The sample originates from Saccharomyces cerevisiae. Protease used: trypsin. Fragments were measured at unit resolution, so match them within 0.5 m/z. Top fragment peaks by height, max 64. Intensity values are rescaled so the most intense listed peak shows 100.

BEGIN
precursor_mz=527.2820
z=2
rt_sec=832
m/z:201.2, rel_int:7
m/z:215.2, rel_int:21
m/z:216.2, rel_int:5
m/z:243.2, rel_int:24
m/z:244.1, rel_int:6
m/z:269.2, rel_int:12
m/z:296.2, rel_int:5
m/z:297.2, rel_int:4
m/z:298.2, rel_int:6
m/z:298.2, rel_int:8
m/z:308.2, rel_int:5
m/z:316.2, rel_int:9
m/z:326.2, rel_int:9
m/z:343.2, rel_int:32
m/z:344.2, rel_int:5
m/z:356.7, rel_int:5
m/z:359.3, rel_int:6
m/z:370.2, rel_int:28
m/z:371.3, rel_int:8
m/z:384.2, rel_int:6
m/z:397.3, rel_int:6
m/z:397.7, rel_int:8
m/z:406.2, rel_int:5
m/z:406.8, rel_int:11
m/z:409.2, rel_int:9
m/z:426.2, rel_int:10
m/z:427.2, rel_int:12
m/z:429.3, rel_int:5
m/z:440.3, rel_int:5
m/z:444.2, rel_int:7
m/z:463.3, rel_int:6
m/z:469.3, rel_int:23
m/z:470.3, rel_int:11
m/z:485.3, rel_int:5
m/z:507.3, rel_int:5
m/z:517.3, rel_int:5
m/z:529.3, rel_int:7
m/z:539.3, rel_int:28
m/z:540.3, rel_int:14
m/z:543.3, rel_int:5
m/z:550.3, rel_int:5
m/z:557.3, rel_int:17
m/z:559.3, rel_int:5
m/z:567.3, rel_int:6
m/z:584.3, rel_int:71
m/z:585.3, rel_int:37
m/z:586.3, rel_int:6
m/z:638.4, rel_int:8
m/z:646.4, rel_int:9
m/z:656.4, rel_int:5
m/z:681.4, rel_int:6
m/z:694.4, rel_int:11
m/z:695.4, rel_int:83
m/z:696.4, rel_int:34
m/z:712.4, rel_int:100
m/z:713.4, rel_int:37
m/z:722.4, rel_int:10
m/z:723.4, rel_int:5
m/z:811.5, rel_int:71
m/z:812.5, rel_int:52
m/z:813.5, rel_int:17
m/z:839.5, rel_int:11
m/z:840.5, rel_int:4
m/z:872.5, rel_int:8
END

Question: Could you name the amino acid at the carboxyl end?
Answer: Histidine (H).

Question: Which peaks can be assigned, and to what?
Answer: y2 at 269.2, y3 at 370.2, y4 at 469.3, y5 at 584.3, y6 at 712.4, y6^2 at 356.7, y7 at 811.5, y7^2 at 406.2, b2 at 243.2, b4 at 470.3, y6-H2O at 694.4, y6-NH3 at 695.4, b5-H2O at 567.3, a2 at 215.2, a5 at 557.3, a6 at 656.4, y3 iso1 at 371.3, y6-NH3 iso1 at 696.4, y6 iso1 at 713.4

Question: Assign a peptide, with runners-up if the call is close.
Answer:
- EIVQDVTLH | 99%